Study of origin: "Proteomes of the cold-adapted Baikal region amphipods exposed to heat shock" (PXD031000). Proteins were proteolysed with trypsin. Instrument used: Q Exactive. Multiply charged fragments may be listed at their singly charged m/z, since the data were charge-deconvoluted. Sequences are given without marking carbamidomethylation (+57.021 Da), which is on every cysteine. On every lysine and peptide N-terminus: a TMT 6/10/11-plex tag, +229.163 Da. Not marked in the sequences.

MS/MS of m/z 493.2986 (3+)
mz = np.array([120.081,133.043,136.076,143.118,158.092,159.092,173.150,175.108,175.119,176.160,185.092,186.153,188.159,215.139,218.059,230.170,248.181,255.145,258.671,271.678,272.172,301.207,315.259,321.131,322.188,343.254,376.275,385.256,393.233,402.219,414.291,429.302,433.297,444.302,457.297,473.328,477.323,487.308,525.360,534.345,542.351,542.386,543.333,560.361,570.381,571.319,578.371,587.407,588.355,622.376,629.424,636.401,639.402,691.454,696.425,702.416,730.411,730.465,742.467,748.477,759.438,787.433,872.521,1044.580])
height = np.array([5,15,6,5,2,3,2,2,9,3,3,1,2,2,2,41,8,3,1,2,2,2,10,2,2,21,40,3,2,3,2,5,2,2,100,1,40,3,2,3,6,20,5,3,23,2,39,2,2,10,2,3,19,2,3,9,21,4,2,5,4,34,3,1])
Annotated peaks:
m/z 376.28: y(1) +K
m/z 477.32: y(2) +T
m/z 578.37: y(3) +T
m/z 691.45: y(4) +L
m/z 748.48: y(5) +G
m/z 343.25: b(1) +I
m/z 457.30: b(2) +N
m/z 570.38: b(3) +I
m/z 730.41: b(4) +C
m/z 787.43: b(5) +G
m/z 560.36: y(3)-H2O
m/z 730.47: y(5)-H2O
m/z 315.26: a(1)
m/z 429.30: a(2)
m/z 542.39: a(3)
m/z 702.42: a(4)
m/z 759.44: a(5)
m/z 215.14: int LT
m/z 218.06: int CG
m/z 133.04: immonium C(cam)
m/z 230.17: whole tag
Best candidate: INICGLTTK 99%
Chemical formula: C59[13C]8H118N14[15N]2O18S; Monoisotopic mass: 1476.8740 Da; Share of listed intensity explained: 75%; Backbone bonds with an ion: 8 of 8; Observed mass: 1476.874 Da; Order not fixed by the main ion series: none